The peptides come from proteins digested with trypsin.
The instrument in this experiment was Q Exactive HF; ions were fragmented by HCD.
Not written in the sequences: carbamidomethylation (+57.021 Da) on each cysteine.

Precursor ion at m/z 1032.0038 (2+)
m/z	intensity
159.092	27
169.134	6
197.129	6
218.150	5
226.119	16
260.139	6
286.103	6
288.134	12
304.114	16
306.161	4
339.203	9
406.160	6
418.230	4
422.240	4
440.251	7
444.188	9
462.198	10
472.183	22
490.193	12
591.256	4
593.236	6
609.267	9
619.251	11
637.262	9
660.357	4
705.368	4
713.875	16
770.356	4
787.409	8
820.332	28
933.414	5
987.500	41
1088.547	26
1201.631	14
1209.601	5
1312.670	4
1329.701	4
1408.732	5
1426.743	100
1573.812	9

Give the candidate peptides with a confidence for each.
SDTWFPQLTPTELEAEAK (prob. 99%)

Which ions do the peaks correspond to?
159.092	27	imm. W
169.134	6	?
197.129	6	?
218.150	5	y2
226.119	16	internal PQ
260.139	6	internal TW-CO
286.103	6	b3-H2O
288.134	12	internal TW
304.114	16	b3
306.161	4	?
339.203	9	internal PQL
406.160	6	?
418.230	4	y4
422.240	4	?
440.251	7	internal PQLT
444.188	9	?
462.198	10	a4
472.183	22	b4-H2O
490.193	12	b4
591.256	4	?
593.236	6	?
609.267	9	a5
619.251	11	b5-H2O
637.262	9	b5
660.357	4	y6
705.368	4	y13-NH3^2
713.875	16	y13^2
770.356	4	?
787.409	8	y14^2
820.332	28	?
933.414	5	?
987.500	41	y9
1088.547	26	y10
1201.631	14	y11
1209.601	5	?
1312.670	4	y12-NH3
1329.701	4	y12
1408.732	5	y13-H2O
1426.743	100	y13
1573.812	9	y14

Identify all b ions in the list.
b3, b4 and b5.

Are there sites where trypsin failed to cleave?
Missed sites: 0.

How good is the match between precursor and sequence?
A theoretical m/z of 1032.0020 puts the error at +1.7 ppm.